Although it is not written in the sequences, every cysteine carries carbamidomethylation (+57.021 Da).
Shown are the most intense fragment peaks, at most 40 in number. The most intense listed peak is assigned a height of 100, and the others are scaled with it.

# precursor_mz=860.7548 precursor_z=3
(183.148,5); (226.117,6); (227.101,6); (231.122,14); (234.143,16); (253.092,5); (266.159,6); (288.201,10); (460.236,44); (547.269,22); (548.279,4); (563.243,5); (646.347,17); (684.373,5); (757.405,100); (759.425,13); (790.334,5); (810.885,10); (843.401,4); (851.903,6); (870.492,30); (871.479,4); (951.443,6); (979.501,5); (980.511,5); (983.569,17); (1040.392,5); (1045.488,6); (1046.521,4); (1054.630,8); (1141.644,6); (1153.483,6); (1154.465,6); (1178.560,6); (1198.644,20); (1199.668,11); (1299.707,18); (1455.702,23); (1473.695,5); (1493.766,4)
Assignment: HN[Deamidated]DGKEENDIQTGSALLPLSPESK
Certainty: 0.95
Mods: deamidation on N2 | Theoretical neutral mass: 2579.2351 Da | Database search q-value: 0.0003
Assigned peaks:
int(PE) 227.101
y2 234.143
b2 253.092
y4 460.236
y5 547.269
y7 757.405
b15-H2O++ 790.334
y8 870.492
y9 983.569
b9 1040.392
y10 1054.630
y11 1141.644
b10 1153.483
y12 1198.644
y13 1299.707

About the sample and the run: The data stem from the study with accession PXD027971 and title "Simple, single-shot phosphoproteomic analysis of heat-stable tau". Organisms in this study: Macaca mulatta and Rattus norvegicus. Conditions of this sample: material: dorsolateral prefrontal cortex; time: 15.5 years of age; age group: young; extract: heat-stable fraction, total lysate (unenriched). The enzyme used for digestion was trypsin. Acquisition instrument: Q Exactive.